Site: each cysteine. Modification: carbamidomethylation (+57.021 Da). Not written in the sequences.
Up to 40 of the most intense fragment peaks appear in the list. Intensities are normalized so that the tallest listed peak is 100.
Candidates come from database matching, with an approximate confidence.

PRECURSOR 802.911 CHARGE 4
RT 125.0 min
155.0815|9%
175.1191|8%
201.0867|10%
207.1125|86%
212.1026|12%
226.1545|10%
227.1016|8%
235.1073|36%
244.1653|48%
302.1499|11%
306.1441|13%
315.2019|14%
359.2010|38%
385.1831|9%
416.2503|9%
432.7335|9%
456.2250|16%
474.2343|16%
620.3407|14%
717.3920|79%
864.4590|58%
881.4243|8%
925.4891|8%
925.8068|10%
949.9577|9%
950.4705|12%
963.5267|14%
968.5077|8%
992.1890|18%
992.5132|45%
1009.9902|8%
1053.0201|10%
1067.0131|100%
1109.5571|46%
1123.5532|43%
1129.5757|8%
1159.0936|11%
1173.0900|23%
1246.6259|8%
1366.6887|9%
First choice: SFAEAAELDRTEAVRDLSGNIVFPGFTAPK - fairly confident, 90%
Monoisotopic mass: 3207.6200 Da
Bonds covered: 13 of 29
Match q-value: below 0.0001
Protein match: Xylulose kinase (xylB, Q5LV47)
Position in protein: 103-132
Neutral mass: 3207.615 Da
Residues whose order the peaks leave open: S1-F2, A5-D16, L17-G19, G25-F26, P29-K30
Peak annotations:
155.0815 internal-PG
201.0867 internal-AE
207.1125 a(2)
226.1545 y(2)-H2O
235.1073 b(2)
244.1653 y(2)
302.1499 internal-FPG
306.1441 b(3)
315.2019 y(3)
359.2010 y(7) 2+
416.2503 y(4)
432.7335 y(8) 2+
474.2343 internal-PGFTA
620.3407 y(6)
717.3920 y(7)
864.4590 y(8)
881.4243 b(16) 2+
925.4891 y(26) 3+
963.5267 y(9)
968.5077 y(27) 3+
992.1890 y(28) 3+
1009.9902 b(19) 2+
1067.0131 b(20) 2+
1123.5532 b(21) 2+
1173.0900 b(22) 2+
1246.6259 b(23) 2+

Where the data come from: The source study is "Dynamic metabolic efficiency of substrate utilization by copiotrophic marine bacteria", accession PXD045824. Species in the dataset: Alteromonas macleodii and Ruegeria pomeroyi DSS-3. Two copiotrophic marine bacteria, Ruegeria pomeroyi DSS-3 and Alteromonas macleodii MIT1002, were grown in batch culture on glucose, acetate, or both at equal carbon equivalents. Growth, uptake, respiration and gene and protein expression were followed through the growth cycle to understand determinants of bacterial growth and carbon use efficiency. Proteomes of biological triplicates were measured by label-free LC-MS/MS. Experimental condition: strain: DSS-3; material: cells; medium: glucose + acetate. The proteins had been digested by trypsin. The instrument in this experiment was Orbitrap Fusion.